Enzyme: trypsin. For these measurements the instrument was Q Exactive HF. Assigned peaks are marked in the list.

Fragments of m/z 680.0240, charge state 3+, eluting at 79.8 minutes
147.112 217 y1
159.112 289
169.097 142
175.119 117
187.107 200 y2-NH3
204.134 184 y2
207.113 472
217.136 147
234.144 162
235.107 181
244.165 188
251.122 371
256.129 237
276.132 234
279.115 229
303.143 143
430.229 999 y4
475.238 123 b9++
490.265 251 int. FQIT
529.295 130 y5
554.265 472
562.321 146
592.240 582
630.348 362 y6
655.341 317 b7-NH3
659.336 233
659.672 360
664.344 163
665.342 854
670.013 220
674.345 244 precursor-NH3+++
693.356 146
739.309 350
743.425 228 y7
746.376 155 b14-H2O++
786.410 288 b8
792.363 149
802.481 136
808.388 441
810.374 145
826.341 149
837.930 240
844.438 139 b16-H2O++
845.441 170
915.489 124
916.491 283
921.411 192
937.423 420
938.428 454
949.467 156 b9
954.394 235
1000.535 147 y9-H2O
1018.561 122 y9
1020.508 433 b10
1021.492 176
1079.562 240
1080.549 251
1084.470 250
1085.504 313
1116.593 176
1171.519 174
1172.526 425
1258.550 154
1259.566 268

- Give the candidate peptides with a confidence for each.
  KLTNGGTNYAFQITVPEGK
Estimated confidence: 99%
Competing matches: none close

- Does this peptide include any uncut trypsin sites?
  Uncut after K1; total 1.

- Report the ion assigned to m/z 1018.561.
  The signal at m/z 1018.561 is annotated y9: the last 9 residues (FQITVPEGK), charge 1+.

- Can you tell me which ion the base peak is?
  m/z 430.229 is assigned as y4, that is, the last 4 residues (PEGK), charge 1+.

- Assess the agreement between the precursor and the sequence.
  From the calculated m/z, 680.0250, an error of -1.4 ppm follows.